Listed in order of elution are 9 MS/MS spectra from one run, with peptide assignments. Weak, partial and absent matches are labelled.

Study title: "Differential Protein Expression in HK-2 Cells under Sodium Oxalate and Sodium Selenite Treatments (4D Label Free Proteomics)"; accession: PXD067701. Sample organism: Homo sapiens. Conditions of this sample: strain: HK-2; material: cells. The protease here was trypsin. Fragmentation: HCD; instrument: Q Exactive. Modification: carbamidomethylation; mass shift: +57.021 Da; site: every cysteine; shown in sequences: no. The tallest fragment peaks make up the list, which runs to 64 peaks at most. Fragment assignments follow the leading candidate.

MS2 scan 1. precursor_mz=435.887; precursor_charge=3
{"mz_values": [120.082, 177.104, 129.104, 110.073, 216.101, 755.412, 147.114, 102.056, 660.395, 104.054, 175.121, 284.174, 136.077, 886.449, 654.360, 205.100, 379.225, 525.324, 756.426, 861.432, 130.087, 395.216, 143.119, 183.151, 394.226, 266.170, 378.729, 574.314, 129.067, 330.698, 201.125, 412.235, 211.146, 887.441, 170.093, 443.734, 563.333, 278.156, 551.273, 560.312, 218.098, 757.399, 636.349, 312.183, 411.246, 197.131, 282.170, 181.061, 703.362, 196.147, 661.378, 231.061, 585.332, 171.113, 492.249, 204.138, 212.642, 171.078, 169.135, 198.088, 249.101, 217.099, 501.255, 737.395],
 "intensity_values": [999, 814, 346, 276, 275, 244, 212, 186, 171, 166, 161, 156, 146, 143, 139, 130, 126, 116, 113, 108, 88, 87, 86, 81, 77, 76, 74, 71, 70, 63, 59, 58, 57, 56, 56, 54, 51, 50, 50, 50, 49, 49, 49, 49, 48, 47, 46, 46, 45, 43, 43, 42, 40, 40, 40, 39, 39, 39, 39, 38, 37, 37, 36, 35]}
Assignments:
m/z 147.114: y1
m/z 284.174: y2
m/z 412.235: y3
m/z 525.324: y4
m/z 654.360: y5
m/z 755.412: y6
m/z 886.449: y7
m/z 443.734: y7++
m/z 551.273: y9++
m/z 205.100: b2
m/z 129.104: y1-H2O
m/z 130.087: y1-NH3
m/z 394.226: y3-H2O
m/z 636.349: y5-H2O
m/z 737.395: y6-H2O
m/z 177.104: a2
m/z 278.156: a3
m/z 198.088: int. TN-H2O
m/z 216.101: int. TN
m/z 102.056: imm(E)
m/z 104.054: imm(M)
m/z 110.073: imm(H)
m/z 120.082: imm(F)
Top hit: GFTNMTEIQHK
Match confidence: 99%
Calculated monoisotopic mass: 1304.6183 Da; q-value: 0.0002; Taxon: Homo sapiens; Neutral mass: 1304.639 Da; Peptide ends: one end was not made by the enzyme

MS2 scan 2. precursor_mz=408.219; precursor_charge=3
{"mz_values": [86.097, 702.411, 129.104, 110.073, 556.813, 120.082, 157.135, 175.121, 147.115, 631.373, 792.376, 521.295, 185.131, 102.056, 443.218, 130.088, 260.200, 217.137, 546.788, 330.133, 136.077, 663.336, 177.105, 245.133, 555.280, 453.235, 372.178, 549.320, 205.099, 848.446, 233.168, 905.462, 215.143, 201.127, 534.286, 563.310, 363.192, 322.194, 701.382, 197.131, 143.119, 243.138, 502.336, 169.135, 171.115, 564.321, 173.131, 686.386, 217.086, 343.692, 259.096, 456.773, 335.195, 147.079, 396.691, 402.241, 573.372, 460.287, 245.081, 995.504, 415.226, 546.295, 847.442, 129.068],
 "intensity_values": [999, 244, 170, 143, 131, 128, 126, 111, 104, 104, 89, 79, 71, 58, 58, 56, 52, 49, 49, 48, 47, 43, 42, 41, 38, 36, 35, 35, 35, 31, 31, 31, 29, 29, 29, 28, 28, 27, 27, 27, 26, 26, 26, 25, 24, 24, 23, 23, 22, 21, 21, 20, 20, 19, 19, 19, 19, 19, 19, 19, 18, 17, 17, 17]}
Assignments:
m/z 175.121: y1
m/z 534.286: y4
m/z 663.336: y5
m/z 792.376: y6
m/z 396.691: y6++
m/z 905.462: y7
m/z 453.235: y7++
m/z 555.280: y9++
m/z 171.115: b2
m/z 143.119: a2
m/z 330.133: int. EEA
m/z 372.178: int. IEE
m/z 443.218: int. IEEA
m/z 86.097: imm(L/I)
m/z 102.056: imm(E)
m/z 120.082: imm(F)
Top hit: IGFIEEACKR
Match confidence: 95%
Calculated monoisotopic mass: 1221.6176 Da; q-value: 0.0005; Taxon: Homo sapiens; Neutral mass: 1221.635 Da; Peptide ends: one end was not made by the enzyme

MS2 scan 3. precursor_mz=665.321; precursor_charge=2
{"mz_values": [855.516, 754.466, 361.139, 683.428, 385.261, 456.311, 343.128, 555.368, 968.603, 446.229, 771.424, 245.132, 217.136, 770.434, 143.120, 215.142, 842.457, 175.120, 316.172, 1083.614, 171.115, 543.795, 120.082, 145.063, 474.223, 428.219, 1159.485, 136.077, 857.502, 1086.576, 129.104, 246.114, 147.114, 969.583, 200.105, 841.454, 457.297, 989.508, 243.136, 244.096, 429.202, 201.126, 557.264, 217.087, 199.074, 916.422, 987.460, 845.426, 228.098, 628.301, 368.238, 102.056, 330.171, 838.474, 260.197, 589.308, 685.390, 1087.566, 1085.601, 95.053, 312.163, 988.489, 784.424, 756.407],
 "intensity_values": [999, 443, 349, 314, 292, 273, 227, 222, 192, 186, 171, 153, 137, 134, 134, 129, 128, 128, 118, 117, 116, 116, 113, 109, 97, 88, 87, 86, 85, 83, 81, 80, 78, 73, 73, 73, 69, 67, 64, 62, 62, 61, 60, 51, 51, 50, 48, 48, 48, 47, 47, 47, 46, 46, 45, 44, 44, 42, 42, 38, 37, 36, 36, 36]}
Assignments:
m/z 147.114: y1
m/z 260.197: y2
m/z 916.422: y7
m/z 987.460: y8
m/z 171.115: b2
m/z 129.104: y1-H2O
m/z 143.120: a2
m/z 120.082: imm(F)
m/z 136.077: imm(Y)
Top hit: VAGDAACFYDIK
Match confidence: 70%
Not ruled out: anything else (confidence 30%)
Neutral mass: 1328.627 Da

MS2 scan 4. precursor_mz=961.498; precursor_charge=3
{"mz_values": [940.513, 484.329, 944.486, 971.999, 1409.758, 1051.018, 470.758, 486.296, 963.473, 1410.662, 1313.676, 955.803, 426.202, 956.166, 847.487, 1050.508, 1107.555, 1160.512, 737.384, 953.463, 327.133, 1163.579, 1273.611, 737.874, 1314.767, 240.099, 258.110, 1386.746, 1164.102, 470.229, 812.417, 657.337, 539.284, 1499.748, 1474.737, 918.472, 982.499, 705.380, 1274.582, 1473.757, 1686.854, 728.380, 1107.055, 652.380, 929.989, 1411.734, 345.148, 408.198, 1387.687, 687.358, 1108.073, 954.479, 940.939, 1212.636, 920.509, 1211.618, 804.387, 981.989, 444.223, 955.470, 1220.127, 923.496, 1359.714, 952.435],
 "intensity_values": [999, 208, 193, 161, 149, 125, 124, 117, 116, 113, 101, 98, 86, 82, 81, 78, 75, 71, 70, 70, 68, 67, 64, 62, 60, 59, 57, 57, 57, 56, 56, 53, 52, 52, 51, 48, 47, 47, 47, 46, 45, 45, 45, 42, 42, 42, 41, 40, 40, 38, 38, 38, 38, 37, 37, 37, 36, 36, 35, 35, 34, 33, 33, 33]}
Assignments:
m/z 687.358: y5
m/z 940.513: y7
m/z 470.758: y7++
m/z 1211.618: y10
m/z 705.380: y12++
m/z 981.989: y17++
m/z 1050.508: y18++
m/z 1107.055: y19++
m/z 1163.579: y20++
m/z 1220.127: y21++
m/z 918.472: y24+++
m/z 258.110: b2
m/z 345.148: b3
m/z 920.509: b8
m/z 1359.714: b12
m/z 1473.757: b13
m/z 737.384: b13++
m/z 971.999: b18++
m/z 444.223: y3-NH3
m/z 923.496: y7-NH3
m/z 240.099: b2-H2O
m/z 327.133: b3-H2O
m/z 426.202: b4-H2O
m/z 539.284: b5-H2O
m/z 652.380: b6-H2O
m/z 728.380: b13-H2O++
m/z 963.473: b18-NH3++
m/z 955.470: p-H2O+++
m/z 955.803: p-NH3+++
m/z 470.229: int. PTGVD
m/z 982.499: y17++ M+1
m/z 1051.018: y18++ M+1
m/z 1107.555: y19++ M+1
Top hit: EQSVLLLHACAHNPTGVDPRPEQWK
Match confidence: 90%
Calculated monoisotopic mass: 2881.4293 Da; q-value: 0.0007; Taxon: Homo sapiens; Neutral mass: 2881.472 Da; Peptide ends: one end was not made by the enzyme

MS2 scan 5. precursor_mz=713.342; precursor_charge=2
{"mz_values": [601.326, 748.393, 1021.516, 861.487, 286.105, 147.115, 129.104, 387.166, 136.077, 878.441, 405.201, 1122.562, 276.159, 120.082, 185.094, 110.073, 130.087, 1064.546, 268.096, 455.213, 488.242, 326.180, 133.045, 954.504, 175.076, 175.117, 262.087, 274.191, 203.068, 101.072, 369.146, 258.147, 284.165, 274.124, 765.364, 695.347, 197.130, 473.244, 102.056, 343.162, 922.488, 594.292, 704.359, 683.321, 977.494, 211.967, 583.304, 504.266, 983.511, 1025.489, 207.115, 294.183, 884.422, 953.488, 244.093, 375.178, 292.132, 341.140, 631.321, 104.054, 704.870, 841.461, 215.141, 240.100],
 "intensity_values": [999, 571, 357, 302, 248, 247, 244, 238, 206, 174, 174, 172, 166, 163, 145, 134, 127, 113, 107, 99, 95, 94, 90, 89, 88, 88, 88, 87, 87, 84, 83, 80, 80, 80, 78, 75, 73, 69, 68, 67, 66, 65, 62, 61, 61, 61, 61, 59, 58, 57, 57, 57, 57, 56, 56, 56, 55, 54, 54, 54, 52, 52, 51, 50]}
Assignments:
m/z 147.115: y1
m/z 276.159: y2
m/z 405.201: y3
m/z 504.266: y4
m/z 601.326: y5
m/z 748.393: y6
m/z 861.487: y7
m/z 1021.516: y8
m/z 1122.562: y9
m/z 203.068: b2
m/z 129.104: y1-H2O
m/z 130.087: y1-NH3
m/z 258.147: y2-H2O
m/z 286.105: b3-H2O
m/z 175.076: a2
m/z 197.130: int. PV
m/z 262.087: int. TC
m/z 274.124: int. CL
m/z 473.244: int. FPVE
m/z 102.056: imm(E)
m/z 120.082: imm(F)
m/z 133.045: imm(C(cam))
Top hit: DSTTCLFPVEEK
Match confidence: 99%
Calculated monoisotopic mass: 1424.6493 Da; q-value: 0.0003; Taxon: Homo sapiens; Neutral mass: 1424.669 Da; Peptide ends: one end was not made by the enzyme

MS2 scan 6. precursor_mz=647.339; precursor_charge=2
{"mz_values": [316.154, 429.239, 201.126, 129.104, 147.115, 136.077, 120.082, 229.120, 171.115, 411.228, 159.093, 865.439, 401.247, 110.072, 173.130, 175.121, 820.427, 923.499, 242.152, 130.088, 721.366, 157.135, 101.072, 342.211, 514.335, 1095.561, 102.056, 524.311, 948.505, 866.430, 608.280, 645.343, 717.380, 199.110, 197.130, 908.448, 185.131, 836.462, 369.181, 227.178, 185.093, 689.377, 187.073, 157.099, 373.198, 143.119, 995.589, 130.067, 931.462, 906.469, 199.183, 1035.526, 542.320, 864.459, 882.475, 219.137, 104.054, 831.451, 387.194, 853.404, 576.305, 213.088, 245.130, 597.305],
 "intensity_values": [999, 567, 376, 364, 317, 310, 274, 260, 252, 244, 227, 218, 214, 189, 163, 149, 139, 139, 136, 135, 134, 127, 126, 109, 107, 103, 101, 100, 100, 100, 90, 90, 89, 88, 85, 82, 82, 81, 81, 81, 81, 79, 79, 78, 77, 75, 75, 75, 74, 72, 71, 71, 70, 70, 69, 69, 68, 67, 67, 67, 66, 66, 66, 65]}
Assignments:
m/z 147.115: y1
m/z 608.280: y5
m/z 721.366: y6
m/z 820.427: y7
m/z 948.505: y8
m/z 1095.561: y9
m/z 199.110: b2
m/z 931.462: b8
m/z 129.104: y1-H2O
m/z 130.088: y1-NH3
m/z 171.115: a2
m/z 101.072: imm(Q)
m/z 102.056: imm(E)
m/z 104.054: imm(M)
m/z 120.082: imm(F)
Top hit: TPFQVLMNSEK
Match confidence: 95%
Calculated monoisotopic mass: 1292.6435 Da; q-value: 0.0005; Taxon: Homo sapiens; Neutral mass: 1292.663 Da; Peptide ends: one end was not made by the enzyme

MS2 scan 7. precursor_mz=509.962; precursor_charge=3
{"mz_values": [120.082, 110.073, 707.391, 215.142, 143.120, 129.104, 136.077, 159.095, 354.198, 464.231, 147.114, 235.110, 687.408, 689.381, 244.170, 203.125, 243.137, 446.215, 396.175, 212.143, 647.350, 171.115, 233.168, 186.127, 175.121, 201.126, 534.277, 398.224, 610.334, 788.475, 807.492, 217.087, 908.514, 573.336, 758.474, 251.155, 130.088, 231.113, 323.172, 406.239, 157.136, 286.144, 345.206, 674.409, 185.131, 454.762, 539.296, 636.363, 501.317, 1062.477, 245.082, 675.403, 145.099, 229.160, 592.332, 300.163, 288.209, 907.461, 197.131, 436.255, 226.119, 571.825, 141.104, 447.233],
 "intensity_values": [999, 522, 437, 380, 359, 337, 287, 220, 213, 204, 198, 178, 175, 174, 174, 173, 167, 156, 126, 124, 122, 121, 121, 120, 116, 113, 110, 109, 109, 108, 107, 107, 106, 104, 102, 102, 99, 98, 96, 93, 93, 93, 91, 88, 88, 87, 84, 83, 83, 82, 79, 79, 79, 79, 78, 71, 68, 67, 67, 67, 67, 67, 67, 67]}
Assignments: none made
Top hit: not identified
Neutral mass: 1526.864 Da

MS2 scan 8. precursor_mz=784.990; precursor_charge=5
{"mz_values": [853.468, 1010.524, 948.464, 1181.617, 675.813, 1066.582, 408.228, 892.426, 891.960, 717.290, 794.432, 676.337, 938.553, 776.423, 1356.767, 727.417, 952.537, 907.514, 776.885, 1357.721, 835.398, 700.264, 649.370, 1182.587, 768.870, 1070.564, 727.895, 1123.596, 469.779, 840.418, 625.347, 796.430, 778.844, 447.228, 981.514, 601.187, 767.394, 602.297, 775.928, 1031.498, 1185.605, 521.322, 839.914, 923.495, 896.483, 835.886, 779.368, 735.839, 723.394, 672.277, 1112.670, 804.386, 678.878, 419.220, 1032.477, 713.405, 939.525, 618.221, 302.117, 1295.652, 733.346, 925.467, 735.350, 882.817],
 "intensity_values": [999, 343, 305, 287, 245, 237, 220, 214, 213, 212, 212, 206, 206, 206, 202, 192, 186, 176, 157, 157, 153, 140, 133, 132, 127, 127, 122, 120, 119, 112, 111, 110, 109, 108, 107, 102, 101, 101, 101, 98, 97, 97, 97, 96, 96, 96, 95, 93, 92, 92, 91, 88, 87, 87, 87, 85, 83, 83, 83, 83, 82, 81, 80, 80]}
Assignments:
m/z 625.347: y5
m/z 925.467: y8
m/z 602.297: y10++
m/z 675.813: y11++
m/z 768.870: y12++
m/z 804.386: y13++
m/z 839.914: y14++
m/z 778.844: b13++
m/z 835.398: b14++
m/z 948.464: b16++
m/z 794.432: y7-NH3
m/z 1070.564: y9-H2O
m/z 1031.498: b18-H2O++
m/z 840.418: y14++ M+1
Top hit: DLHEDNVTEQTHHIIIPSYAAWFDYNSVHAIER
Match confidence: 90%
Calculated monoisotopic mass: 3919.8554 Da; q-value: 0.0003; Taxon: Homo sapiens; Neutral mass: 3919.914 Da; Peptide ends: one end was not made by the enzyme

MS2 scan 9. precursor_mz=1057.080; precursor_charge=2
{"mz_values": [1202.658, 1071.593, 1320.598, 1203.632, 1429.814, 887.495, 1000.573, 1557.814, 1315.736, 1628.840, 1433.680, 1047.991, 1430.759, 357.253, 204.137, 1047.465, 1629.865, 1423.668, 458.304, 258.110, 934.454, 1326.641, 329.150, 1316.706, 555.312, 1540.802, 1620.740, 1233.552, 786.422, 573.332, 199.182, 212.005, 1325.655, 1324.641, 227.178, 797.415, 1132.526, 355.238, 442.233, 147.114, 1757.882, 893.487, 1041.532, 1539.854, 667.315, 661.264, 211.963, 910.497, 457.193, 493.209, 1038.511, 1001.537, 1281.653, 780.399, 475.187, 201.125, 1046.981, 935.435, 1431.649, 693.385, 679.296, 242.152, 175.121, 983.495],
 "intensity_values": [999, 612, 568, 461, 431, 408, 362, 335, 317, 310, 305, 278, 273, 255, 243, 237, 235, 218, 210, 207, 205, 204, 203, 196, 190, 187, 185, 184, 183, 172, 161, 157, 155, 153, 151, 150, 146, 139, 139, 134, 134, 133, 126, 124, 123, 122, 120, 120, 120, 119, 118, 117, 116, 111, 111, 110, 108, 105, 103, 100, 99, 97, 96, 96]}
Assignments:
m/z 147.114: y1
m/z 357.253: y3
m/z 458.304: y4
m/z 573.332: y5
m/z 887.495: y8
m/z 1000.573: y9
m/z 1071.593: y10
m/z 1202.658: y11
m/z 1315.736: y12
m/z 1430.759: y13
m/z 1629.865: y15
m/z 227.178: b2
m/z 355.238: b3
m/z 555.312: b5
m/z 1540.802: b14
m/z 780.399: b7-H2O
m/z 893.487: b8-H2O
m/z 199.182: a2
m/z 329.150: int. QEA
m/z 442.233: int. LQEA
Top hit: ILQEAQN(deam)LMALTNVDTPLK
Match confidence: 35%
Not ruled out: anything else (confidence 65%)
Neutral mass: 2112.145 Da